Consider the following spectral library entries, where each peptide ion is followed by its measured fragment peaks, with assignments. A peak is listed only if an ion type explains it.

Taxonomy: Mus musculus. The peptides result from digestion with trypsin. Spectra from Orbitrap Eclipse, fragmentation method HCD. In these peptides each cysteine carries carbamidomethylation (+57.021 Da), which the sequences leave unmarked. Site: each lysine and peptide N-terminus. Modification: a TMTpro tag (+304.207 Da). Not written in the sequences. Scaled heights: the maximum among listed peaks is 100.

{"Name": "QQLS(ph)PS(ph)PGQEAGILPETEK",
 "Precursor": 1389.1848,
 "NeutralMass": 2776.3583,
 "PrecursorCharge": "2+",
 "mz": [227.102,283.140,305.214,405.278,433.273,451.320,533.336,540.242,561.331,580.362,646.421,674.415,681.410,743.437,810.452,840.488,889.494,907.505,1007.487,1020.589,1190.695],
 "abundance": [7,5,44,12,44,49,11,5,44,12,12,21,20,66,4,6,10,100,8,26,10],
 "annotation": ["int PE","int PGQ","intact tag","a1","b1","y1","a2","int PGQEAG","b2","y2","a3","b3","y3","b4-H3PO4","y4","b5-H3PO4","y5-H2O","y5","b6-H3PO4","y6","y8"]}
Assignment confidence: secure

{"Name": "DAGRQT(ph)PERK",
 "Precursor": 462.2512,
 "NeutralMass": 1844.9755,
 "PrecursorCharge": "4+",
 "mz": [112.087,246.156,304.213,305.214,352.704,417.262,420.241,437.757,438.008,451.320,458.252,491.279],
 "abundance": [11,77,9,100,12,32,46,13,15,64,49,15],
 "annotation": ["immonium R-NH3","y3³⁺","y2²⁺","intact tag","b4²⁺","y4²⁺","b1","precursor-H3PO4⁴⁺","precursor-H3PO4⁴⁺ M+1","y1","b6-H3PO4²⁺","b2"]}
Assignment confidence: secure

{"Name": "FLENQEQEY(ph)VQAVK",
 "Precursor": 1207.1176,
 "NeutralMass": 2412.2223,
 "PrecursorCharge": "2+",
 "mz": [120.081,305.214,424.288,451.320,452.283,550.388,565.367,621.426,694.409,732.458,749.484,808.453,848.550,936.510,1065.552,1193.611,1322.656],
 "abundance": [8,69,14,100,34,29,21,17,24,8,12,8,7,15,19,7,9],
 "annotation": ["immonium F","intact tag","a1","y1","b1","y2","b2","y3","b3","y4-NH3","y4","b4","y5","b5","b6","b7","b8"]}
Assignment confidence: secure